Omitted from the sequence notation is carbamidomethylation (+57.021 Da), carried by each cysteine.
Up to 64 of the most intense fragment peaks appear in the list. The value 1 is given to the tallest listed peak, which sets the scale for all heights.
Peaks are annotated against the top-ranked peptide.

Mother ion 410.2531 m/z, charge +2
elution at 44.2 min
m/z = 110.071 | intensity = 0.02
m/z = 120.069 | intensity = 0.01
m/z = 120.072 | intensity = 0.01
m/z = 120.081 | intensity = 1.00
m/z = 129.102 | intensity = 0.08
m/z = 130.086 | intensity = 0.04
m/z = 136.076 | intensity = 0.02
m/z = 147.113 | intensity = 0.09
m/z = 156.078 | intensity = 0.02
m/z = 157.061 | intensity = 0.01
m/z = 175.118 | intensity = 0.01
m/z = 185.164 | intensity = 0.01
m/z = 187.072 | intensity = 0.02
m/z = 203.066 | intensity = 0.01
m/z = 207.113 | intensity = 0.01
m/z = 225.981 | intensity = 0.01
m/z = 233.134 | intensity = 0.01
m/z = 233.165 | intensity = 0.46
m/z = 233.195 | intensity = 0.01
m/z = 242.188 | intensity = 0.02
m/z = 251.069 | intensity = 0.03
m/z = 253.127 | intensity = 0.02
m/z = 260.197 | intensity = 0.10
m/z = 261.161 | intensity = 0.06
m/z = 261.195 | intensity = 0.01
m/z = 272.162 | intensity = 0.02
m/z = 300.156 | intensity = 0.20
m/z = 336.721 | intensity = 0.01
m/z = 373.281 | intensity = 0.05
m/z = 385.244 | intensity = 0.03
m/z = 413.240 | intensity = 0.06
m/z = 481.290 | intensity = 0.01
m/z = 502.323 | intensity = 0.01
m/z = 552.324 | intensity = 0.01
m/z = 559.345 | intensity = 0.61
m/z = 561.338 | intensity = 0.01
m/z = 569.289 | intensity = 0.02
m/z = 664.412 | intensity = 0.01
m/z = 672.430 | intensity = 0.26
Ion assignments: immonium F 120.081, y1-H2O 129.102, y1-NH3 130.086, y1 147.113, int(GE) 187.072, a2 233.165, y2-H2O 242.188, y2 260.197, b2 261.161, int(LGE) 300.156, y6++ 336.721, y3 373.281, int(LGEL) 413.240, y4 502.323, y5 559.345, y6 672.430
Assignment: FLGELLK - 99%
Modified residues: none
Molecular formula: C40H66N8O10
Calculated mass: 818.4902 Da
Mass error: +1.8 ppm
Bond coverage: 6 of 6
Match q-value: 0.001
Observed mass: 818.492 Da

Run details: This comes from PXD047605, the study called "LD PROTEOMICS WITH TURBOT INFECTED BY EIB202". Species: Scophthalmus maximus. Experimental condition: material: liver lipid droplets; time: 48 hours post-injection; treatment: PBS injection (control). The proteins had been digested by trypsin. The mass spectrometer used was Q Exactive HF, with HCD as the fragmentation method.